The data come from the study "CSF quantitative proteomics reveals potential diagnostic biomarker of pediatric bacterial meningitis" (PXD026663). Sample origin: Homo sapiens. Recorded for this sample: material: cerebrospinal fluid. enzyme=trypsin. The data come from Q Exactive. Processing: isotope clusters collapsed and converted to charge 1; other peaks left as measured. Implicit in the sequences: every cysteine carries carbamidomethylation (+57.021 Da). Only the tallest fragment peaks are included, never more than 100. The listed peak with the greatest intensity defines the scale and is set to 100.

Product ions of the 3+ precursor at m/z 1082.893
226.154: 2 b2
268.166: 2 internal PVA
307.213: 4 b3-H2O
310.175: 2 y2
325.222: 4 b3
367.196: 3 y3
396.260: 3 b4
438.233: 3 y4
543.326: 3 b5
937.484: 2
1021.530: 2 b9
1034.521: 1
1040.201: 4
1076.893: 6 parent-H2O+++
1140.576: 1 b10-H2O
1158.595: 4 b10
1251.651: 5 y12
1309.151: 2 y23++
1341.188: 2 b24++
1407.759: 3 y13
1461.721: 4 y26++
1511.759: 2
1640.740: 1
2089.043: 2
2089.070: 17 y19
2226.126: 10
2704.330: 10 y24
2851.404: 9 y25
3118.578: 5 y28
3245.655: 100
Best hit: KPVAFSDYIHPVCLPDRETAASLLQAGYK, probability 0.99
Theoretical neutral mass: 3245.6543 Da
Matched intensity: 44%
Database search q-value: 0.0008
Source protein: Prothrombin (F2, P00734)
Measured neutral mass: 3245.657 Da
Residues the ladder does not order: D7-I9, P11-D16, E18-L24, Y28-K29